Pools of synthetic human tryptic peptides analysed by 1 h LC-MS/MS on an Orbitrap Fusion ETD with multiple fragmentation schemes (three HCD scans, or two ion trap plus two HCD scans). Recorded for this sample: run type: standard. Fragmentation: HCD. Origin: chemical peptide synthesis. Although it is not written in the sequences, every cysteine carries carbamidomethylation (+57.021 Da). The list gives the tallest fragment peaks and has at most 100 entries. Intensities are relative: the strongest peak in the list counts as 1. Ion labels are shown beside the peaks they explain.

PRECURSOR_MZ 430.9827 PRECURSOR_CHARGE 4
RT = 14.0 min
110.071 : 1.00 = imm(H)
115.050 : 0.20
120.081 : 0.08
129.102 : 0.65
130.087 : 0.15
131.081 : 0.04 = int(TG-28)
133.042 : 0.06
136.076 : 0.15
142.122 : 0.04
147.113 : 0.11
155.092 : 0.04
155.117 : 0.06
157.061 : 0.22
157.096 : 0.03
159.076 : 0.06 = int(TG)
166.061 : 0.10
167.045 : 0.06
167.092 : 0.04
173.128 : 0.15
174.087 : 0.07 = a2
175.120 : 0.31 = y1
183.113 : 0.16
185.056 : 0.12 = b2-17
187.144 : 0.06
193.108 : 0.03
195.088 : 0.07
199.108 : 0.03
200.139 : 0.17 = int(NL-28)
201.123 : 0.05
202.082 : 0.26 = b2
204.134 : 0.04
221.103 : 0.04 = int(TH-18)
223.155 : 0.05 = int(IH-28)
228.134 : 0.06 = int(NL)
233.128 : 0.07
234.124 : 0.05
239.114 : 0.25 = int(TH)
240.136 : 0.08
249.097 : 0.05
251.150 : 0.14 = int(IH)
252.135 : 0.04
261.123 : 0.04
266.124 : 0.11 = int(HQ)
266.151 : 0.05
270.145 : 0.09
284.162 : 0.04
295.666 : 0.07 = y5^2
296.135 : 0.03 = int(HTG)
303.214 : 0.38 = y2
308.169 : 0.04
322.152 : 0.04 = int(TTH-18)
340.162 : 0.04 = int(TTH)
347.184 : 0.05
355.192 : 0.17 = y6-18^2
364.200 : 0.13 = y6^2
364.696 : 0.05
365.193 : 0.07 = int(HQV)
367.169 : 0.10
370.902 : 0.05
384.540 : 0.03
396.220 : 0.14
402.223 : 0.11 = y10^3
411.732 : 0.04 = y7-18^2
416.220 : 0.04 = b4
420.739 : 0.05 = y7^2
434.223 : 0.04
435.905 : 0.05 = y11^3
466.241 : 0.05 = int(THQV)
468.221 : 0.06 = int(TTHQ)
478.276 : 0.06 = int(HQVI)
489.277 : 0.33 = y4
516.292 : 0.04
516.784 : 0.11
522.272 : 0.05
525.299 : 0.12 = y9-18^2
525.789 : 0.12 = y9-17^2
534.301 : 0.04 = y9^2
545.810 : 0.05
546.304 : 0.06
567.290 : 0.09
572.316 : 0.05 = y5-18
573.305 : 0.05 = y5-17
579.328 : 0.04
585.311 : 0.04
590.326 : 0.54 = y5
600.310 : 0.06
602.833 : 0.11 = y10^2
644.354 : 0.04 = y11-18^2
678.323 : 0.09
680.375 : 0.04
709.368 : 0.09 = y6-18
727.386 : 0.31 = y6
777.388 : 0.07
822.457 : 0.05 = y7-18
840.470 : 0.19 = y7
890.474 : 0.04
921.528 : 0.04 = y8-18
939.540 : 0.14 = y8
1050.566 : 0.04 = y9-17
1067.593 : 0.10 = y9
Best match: SNLTTHQVIHTGEKR
Certainty: very high, 99%
Alternative assignments: -
Mods: none | Chemical formula: C72H121N25O24 | Theoretical neutral mass: 1719.9016 Da | Mass error: +0.0 ppm | Bond coverage: 11 of 14 | Measured neutral mass: 1719.902 Da